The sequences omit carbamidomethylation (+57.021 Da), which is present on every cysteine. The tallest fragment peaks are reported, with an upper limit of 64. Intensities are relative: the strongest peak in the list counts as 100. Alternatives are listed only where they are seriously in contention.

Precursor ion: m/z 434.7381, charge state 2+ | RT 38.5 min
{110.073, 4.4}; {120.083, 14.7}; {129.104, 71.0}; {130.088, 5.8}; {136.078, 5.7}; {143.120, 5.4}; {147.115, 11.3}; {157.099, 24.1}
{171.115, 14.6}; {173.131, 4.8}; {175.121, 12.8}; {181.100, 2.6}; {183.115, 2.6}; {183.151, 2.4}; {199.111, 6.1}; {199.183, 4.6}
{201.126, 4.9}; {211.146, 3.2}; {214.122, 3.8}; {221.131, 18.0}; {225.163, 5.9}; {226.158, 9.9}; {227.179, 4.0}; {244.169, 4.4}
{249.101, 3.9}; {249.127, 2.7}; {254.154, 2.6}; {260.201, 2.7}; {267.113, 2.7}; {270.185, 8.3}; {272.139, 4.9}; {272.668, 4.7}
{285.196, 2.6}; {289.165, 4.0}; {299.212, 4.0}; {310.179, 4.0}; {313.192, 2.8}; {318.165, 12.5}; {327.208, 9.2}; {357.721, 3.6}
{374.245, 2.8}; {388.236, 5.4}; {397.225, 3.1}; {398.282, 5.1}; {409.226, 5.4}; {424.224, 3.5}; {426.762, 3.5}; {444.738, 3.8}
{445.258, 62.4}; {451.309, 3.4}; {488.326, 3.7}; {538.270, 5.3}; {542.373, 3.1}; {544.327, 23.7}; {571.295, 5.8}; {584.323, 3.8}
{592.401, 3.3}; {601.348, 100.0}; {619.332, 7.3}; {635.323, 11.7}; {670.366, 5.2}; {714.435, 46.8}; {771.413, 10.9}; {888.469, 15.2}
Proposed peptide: PTVFNYK - 0.90
PTMs: none | Mass error: +14.5 ppm | Explained intensity: 25% | Cleavages seen: 6 of 6 | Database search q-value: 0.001 | Source protein: LTA synthase family protein (RAK27_01145, A0AAW9K4K4) | Location: 653-659 | Organism: Carnobacterium maltaromaticum | Order not fixed by the main ion series: none
Fragment matches:
m/z 147.12: y1
m/z 310.18: y2
m/z 424.22: y3
m/z 571.30: y4
m/z 670.37: y5
m/z 771.41: y6
m/z 199.11: b2
m/z 129.10: y1-H2O
m/z 130.09: y1-NH3
m/z 181.10: b2-H2O
m/z 171.12: a2
m/z 270.19: a3
m/z 120.08: F immonium
m/z 136.08: Y immonium

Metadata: Sample details: material: bacterial cells; medium: meat simulation medium; time: exponential growth phase. For digestion, trypsin was used. How were the spectra acquired? On Q Exactive HF-X, using HCD.